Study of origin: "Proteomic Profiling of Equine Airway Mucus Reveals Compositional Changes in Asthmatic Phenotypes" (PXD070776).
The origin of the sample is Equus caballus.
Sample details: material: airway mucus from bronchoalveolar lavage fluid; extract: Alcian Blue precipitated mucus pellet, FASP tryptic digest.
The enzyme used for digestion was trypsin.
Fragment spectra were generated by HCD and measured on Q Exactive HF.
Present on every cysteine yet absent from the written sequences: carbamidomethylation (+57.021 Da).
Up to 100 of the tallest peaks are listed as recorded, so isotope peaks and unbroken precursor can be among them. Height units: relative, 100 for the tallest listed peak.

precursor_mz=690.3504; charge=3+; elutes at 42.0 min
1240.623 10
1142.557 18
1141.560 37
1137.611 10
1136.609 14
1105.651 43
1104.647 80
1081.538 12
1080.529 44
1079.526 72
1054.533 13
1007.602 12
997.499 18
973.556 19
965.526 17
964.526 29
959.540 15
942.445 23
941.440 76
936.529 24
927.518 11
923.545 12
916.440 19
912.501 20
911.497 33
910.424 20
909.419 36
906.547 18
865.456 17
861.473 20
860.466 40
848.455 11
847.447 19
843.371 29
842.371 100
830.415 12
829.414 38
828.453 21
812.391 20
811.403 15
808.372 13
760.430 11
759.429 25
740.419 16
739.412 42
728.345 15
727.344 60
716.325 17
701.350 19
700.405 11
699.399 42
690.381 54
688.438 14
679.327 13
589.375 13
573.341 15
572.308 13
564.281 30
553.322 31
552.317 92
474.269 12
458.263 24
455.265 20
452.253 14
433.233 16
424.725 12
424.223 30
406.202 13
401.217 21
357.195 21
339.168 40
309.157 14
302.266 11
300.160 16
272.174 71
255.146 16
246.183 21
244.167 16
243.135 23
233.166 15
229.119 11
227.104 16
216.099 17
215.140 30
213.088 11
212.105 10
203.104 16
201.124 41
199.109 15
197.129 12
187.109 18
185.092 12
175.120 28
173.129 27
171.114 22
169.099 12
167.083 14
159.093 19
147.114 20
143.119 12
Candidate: VSNTQDALVSIVDYYEPR 0.99
Modified residues: none; Elemental formula: C91H141N23O32; Calculated monoisotopic mass: 2068.0113 Da; Mass error: +8.7 ppm; Protein: CD109 antigen (CD109, A0A3Q2H3X2); Species: Equus caballus
Ions assigned: y6 (842.371), y7 (941.440), y2 (272.174), y5 (727.344), b8 (829.414), y9 (1141.560), y4 (564.281), y6 13C (843.371), y1 (175.120), y7 13C (942.445), y3 (401.217), b8-NH3 (812.391), b2 (187.109), y9 13C (1142.557), b10-H2O (997.499), b7 (716.325), y2-NH3 (255.146), y5 13C (728.345), b8-H2O (811.403), y8 (1054.533), b8 13C (830.415), b2-H2O (169.099), y10 (1240.623)